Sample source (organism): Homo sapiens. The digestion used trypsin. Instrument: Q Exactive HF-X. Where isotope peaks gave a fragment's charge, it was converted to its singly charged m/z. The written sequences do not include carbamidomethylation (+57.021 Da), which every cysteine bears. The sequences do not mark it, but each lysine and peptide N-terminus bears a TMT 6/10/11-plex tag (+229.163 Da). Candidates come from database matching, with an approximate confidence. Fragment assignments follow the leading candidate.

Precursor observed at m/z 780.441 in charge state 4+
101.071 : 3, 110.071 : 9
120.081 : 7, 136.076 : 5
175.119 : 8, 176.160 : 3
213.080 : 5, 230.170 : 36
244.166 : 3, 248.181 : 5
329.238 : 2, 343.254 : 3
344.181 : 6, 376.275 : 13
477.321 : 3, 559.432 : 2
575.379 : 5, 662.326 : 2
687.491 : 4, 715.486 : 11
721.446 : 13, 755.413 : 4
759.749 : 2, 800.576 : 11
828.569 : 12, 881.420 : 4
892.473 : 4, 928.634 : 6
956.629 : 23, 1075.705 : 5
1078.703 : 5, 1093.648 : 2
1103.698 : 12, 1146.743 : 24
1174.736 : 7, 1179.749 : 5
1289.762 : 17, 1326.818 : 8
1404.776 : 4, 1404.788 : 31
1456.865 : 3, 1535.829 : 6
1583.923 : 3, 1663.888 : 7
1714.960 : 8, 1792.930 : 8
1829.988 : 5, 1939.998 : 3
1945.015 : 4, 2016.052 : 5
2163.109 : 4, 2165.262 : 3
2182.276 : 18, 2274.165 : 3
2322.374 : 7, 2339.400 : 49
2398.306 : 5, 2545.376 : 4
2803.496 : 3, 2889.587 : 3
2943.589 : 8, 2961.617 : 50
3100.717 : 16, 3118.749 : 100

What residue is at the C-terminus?
It is lysine (K).

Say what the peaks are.
y1 at 376.275; y2 at 477.321; y4 at 721.446; y5 at 1078.703; y6 at 1179.749; y7 at 1326.818; y9 at 1583.923; y10 at 1714.960; y11 at 1829.988; y12 at 1945.015; y13 at 2016.052; y14 at 2163.109; b2 at 715.486; b3 at 828.569; b4 at 956.629; b5 at 1103.698; b6 at 1174.736; b7 at 1289.762; b8 at 1404.788; b9 at 1535.829; b10 at 1663.888; b11 at 1792.930; b12 at 1939.998; b14 at 2398.306; b15 at 2545.376; y15-NH3 at 2274.165; a1 at 559.432; a2 at 687.491; a3 at 800.576; a4 at 928.634; a5 at 1075.705; a6 at 1146.743; p at 3118.749; immonium Q at 101.071; immonium F at 120.081; whole tag at 230.170

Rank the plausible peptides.
KQIQFADDMQEFTKFPTK - 0.99

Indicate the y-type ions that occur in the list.
y1, y2, y4, y5, y6, y7, y9, y10, y11, y12, y13 and y14.

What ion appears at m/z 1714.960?
What appears at m/z 1714.960 is y10, namely the last 10 residues (MQEFTKFPTK), charge 1+.

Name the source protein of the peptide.
S-adenosylhomocysteine hydrolase-like protein 1 (AHCYL1, O43865), residues 40 to 57.

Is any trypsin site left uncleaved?
Number missed: 2, directly after K1 and K14.